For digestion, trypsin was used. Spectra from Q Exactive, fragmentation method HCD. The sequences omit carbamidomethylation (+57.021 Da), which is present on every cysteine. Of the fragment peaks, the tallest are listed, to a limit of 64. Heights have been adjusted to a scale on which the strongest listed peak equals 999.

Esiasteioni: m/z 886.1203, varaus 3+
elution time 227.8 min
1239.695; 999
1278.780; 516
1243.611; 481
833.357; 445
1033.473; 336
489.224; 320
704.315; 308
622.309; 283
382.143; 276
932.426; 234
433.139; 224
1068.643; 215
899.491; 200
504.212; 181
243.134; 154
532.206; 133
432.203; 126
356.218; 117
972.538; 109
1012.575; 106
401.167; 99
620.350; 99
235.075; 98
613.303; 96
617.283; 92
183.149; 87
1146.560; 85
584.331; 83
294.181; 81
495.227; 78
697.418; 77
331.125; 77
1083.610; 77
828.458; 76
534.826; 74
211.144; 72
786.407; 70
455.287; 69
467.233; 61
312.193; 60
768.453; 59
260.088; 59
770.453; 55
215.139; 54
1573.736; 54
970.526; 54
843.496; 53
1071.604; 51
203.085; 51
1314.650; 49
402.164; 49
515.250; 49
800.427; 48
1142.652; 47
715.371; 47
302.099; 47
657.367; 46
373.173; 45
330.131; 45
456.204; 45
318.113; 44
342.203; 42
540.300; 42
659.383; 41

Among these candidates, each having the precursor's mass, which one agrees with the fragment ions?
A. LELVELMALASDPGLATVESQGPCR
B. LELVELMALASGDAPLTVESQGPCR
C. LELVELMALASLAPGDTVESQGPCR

B: LELVELMALASGDAPLTVESQGPCR. b and y ions matched: 17 for A, 21 for B and 17 for C.

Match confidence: confident
Interpreted peaks: 183.149 (internal PL-CO); 211.144 (internal PL); 215.139 (a2+); 243.134 (b2+); 260.088 (internal SGD); 294.181 (internal PLT-H2O); 312.193 (internal PLT); 331.125 (internal ASGD); 342.203 (internal ELV); 356.218 (b3+); 402.164 (internal ESQG); 432.203 (y3+); 455.287 (b4+); 489.224 (y4+); 540.300 (internal PLTVE); 584.331 (b5+); 613.303 (y11-H2O++); 617.283 (y5+); 622.309 (y11++); 697.418 (b6+); 704.315 (y6+); 828.458 (b7+); 833.357 (y7+); 899.491 (b8+); 932.426 (y8+); 1012.575 (b9+); 1033.473 (y9+); 1083.610 (b10+); 1146.560 (y10+); 1243.611 (y11+); 1314.650 (y12+); 1573.736 (y15+)
Likely interfering peptide: MADDVPAVEALLEELR, charge 2, m/z 885.95; its peaks: 203.085 (b2+); 318.113 (b3+); 433.139 (b4+); 532.206 (b5+); 843.496 (y7+); 972.538 (y8+); 1071.604 (y9+); 1239.695 (y11+)